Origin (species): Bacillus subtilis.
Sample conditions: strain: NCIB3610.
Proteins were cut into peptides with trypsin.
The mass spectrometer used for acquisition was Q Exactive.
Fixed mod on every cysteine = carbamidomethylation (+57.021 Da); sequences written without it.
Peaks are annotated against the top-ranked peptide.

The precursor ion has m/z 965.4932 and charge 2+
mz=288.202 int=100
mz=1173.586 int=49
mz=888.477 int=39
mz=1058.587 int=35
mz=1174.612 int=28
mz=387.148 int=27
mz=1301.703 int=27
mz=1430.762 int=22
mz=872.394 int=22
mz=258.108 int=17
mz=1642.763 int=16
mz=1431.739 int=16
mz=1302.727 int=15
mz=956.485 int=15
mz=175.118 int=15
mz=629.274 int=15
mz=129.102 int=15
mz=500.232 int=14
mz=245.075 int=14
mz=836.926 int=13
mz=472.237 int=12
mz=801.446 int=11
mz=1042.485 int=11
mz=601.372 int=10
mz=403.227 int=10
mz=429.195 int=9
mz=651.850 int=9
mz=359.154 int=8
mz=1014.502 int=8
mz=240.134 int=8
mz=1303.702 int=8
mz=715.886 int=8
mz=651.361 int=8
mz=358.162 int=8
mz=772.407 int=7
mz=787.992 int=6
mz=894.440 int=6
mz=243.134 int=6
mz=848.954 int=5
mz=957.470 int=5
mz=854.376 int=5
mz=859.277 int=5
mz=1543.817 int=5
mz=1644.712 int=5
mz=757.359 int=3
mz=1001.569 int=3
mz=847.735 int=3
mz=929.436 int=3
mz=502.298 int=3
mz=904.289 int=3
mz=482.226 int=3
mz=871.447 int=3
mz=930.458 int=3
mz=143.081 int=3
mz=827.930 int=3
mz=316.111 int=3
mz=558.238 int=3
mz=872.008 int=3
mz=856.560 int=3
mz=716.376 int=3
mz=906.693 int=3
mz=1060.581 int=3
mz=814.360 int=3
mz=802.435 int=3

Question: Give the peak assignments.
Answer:
b2	143.08
y1	175.12
EL internal	243.13
DE internal	245.08
b3	258.11
y2	288.20
ADE internal	316.11
DEL internal	358.16
a4	359.15
b4	387.15
y3	403.23
ADEL internal	429.20
a5	472.24
b5-18	482.23
b5	500.23
y4	502.30
y5	601.37
b6	629.27
y12(2+)	651.36
y13(2+)	715.89
b7	757.36
y14(2+)	772.41
y7	801.45
y15-18(2+)	827.93
y15(2+)	836.93
b8-18	854.38
y8-17	871.45
b8	872.39
y8	888.48
y16(2+)	894.44
b9	929.44
precursor-18(2+)	956.49
y9	1001.57
a10	1014.50
b10	1042.49
y10	1058.59
y12	1301.70
y13	1430.76
y14	1543.82
b16	1642.76

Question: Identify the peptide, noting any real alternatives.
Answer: AADELEKDGISAEVVDLR, 99%

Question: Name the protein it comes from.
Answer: Pyruvate dehydrogenase E1 component subunit beta (pdhB, P21882), residues 220 to 237.